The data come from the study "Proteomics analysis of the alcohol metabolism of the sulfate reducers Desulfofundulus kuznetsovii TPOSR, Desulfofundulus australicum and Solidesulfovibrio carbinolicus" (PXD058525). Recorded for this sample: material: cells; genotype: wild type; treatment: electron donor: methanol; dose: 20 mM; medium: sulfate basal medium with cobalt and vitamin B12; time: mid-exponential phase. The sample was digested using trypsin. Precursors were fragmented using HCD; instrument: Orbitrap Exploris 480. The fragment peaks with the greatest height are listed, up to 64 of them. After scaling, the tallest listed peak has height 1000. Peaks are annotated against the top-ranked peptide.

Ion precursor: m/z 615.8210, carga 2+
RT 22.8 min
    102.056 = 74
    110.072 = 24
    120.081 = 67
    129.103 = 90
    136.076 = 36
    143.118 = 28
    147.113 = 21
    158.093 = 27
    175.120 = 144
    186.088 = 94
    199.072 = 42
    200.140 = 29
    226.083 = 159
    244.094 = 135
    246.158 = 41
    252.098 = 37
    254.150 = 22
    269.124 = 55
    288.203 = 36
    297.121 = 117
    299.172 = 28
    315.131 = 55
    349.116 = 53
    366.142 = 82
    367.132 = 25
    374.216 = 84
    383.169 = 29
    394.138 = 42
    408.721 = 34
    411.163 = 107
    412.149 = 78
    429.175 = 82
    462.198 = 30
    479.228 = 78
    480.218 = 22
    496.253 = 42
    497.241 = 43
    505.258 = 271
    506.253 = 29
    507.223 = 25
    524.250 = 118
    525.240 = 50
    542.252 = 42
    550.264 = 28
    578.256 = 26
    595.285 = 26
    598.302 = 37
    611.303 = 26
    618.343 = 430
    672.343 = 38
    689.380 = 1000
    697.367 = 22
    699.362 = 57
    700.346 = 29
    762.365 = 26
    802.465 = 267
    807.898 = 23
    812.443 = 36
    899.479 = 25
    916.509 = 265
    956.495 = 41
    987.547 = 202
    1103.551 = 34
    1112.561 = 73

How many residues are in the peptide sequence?
11 residues in total.

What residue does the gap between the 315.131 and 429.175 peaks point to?
A gap of 114.044 fits asparagine (N), residue mass 114.043.

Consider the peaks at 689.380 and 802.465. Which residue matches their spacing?
Subtraction gives 113.085, which matches the residue mass of leucine or isoleucine (L/I) (113.084).

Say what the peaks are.
175.120	y_1 +R
246.158	y_2 +A
374.216	y_3 +Q
505.258	y_4 +M
618.343	y_5 +L
689.380	y_6 +A
802.465	y_7 +I
916.509	y_8 +N
987.547	y_9 +A
244.094	b_2 +EN
315.131	b_3 +A
429.175	b_4 +N
158.093	y_1-NH3
899.479	y_8-NH3
226.083	b_2-H2O
297.121	b_3-H2O
411.163	b_4-H2O
412.149	b_4-NH3
524.250	b_5-H2O
595.285	b_6-H2O
102.056	a_1
186.088	int(NA)
299.172	int(ANI)

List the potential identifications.
ENANIALMQAR - firm

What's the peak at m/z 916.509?
The annotation at m/z 916.509 is y_8, which stands for the last 8 residues (NIALMQAR), charge 1+.

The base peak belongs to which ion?
Assignment for m/z 689.380: y_6, i.e. the last 6 residues (ALMQAR), charge 1+.

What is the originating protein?
Acetyl-coenzyme A carboxylase carboxyl transferase subunits beta/alpha (C3Y92_14705, A0A4P6HMF1, Solidesulfovibrio carbinolicus), residues 25 to 35.